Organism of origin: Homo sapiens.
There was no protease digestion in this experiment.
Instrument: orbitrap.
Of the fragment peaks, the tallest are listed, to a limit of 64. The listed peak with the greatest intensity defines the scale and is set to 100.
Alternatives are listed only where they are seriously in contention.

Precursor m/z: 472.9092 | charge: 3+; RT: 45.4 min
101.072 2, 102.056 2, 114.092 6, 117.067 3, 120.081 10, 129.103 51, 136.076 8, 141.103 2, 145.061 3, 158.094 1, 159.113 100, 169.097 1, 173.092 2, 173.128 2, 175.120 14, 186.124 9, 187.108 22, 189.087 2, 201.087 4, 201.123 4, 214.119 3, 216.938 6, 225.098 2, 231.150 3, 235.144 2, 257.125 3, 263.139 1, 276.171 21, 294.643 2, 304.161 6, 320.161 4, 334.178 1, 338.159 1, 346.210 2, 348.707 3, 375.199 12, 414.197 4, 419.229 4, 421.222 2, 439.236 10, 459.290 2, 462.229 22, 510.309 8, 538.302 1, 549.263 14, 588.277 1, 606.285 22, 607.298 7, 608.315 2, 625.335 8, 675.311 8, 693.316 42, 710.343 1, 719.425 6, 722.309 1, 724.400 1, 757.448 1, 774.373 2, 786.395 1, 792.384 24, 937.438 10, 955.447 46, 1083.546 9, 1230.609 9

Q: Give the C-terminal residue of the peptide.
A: Arginine, i.e. R.

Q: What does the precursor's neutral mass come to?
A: Computed: 1415.706 Da. Method: (m/z − 1.00728) × 3.

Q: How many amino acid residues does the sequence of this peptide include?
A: The peptide is 13 residues long.

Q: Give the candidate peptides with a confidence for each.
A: SVFKYVSGSSAER
Posterior probability: 0.99

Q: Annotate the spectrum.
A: immonium E (102.056), SG-CO internal (117.067), immonium F (120.081), immonium Y (136.076), SG internal (145.061), y1-NH3 (158.094), a2 (159.113), b2-H2O (169.097), AE-CO internal (173.092), y1 (175.120), b2 (187.108), AE internal (201.087), YV-CO internal (235.144), YV internal (263.139), FK internal (276.171), y6-H2O 2+ (294.643), y2 (304.161), b3 (334.178), y7-H2O 2+ (338.159), y3 (375.199), FKY internal (439.236), y4 (462.229), VFKY internal (538.302), y5 (549.263), y6-H2O (588.277), y6 (606.285), y11-NH3 2+ (607.298), b5-NH3 (608.315), b5 (625.335), y7-H2O (675.311), y7 (693.316), b6 (724.400), y8-H2O (774.373), y8 (792.384), y9-H2O (937.438), y9 (955.447), y10 (1083.546), y11 (1230.609)

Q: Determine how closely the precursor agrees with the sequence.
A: The computed m/z is 472.9088; the error is therefore +0.9 ppm.

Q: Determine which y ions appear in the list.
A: y1, y2, y3, y4, y5, y6, y7, y8, y9, y10 and y11.

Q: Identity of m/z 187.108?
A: It is b2 at m/z 187.108: the first 2 residues (SV), charge 1+.

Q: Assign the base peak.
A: m/z 159.113: a2, the first 2 residues (SV), charge 1+, minus CO.